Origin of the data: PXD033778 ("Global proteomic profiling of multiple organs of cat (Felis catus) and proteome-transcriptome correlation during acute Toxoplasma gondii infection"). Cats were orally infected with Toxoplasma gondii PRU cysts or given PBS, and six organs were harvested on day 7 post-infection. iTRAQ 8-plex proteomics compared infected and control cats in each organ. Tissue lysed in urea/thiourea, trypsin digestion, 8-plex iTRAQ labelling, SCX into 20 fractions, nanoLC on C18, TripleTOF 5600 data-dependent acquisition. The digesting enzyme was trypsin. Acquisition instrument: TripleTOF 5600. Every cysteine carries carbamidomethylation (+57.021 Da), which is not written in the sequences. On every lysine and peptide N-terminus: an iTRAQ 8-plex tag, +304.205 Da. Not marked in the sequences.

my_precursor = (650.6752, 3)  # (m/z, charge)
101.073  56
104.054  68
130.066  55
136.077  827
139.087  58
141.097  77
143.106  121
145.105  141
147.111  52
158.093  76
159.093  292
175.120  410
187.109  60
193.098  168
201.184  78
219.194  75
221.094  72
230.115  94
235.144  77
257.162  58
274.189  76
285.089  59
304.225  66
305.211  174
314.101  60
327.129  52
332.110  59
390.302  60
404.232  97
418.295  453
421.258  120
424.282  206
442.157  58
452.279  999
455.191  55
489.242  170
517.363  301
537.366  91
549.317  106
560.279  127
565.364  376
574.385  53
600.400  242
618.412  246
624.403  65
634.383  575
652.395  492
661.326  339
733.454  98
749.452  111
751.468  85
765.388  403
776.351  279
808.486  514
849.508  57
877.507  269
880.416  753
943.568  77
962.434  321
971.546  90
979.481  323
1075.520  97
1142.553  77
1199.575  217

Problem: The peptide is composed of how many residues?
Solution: 14 amino acid residues.

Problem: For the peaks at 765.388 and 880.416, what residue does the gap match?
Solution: The gap equals 115.028 and corresponds to aspartate (D), which has a residue mass of 115.027.

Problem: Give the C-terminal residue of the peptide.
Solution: Arginine [R].

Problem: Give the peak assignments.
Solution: y1 +R = 175.120, y2 +V = 274.189, y3 +F = 421.258, y4 +Q = 549.317, y6 +DT = 765.388, y7 +D = 880.416, y8 +V = 979.481, y9 +Y = 1142.553, y10 +G = 1199.575, b1 +F = 452.279, b2 +I = 565.364, b3 +S = 652.395, b4 +V = 751.468, b5 +G = 808.486, b6 +Y = 971.546, y1-NH3 = 158.093, y2-NH3 = 257.162, y3-NH3 = 404.232, b3-H2O = 634.383, b4-H2O = 733.454, a1 = 424.282, a2 = 537.366, a3 = 624.403, internal SV = 187.109, internal GY-CO = 193.098, internal GY = 221.094, internal TQ = 230.115, internal DDT-H2O = 314.101, internal DDT = 332.110, imm. Y = 136.077, tag ion = 305.211

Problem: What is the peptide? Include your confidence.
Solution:
1) FISVGYVDDTQFVR | confident, 99%

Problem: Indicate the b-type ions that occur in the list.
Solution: b1, b2, b3, b4, b5 and b6.

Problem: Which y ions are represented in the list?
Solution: y1, y2, y3, y4, y6, y7, y8, y9 and y10.

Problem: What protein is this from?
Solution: Immunoglobulin C1-set domain-containing protein (A0ABI7Z7X2), residues 88 to 101 (not unique: other genes encoding it, 10).

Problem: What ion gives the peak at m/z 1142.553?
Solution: Peak at m/z 1142.553, assigned y9: the last 9 residues (YVDDTQFVR), charge 1+.